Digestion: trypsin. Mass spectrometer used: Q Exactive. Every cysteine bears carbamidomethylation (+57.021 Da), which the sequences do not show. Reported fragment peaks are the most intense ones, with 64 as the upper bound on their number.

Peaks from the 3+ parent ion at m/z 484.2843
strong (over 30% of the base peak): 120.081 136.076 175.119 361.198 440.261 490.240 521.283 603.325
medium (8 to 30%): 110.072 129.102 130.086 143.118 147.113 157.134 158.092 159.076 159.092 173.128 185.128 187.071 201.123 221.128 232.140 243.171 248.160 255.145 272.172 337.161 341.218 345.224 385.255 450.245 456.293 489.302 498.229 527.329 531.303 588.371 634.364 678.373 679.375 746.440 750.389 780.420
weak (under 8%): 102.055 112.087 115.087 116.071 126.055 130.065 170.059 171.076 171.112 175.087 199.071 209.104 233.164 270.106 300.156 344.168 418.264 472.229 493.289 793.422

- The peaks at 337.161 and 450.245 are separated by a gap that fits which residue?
  Observed difference: 113.084. Matching residue: leucine or isoleucine (L/I). Residue mass: 113.084.

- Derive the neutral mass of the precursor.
  Computed: 1449.831 Da. Method: (m/z − 1.00728) × 3.

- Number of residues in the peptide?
  Number of residues: 16.

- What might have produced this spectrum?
  HAGALAIASAVAGITK 99%

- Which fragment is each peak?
  immonium H = 110.072; y2-NH3++ = 116.071; y1-H2O = 129.102; y1-NH3 = 130.086; y1 = 147.113; y4-NH3++ = 201.123; b2 = 209.104; y2 = 248.160; b4 = 337.161; y4 = 418.264; b5 = 450.245; y5 = 489.302; a6 = 493.289; b6 = 521.283; y6 = 588.371; b7 = 634.364; y8 = 746.440

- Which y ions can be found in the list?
  y1, y2, y4, y5, y6 and y8.

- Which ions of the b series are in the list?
  b2, b4, b5, b6 and b7.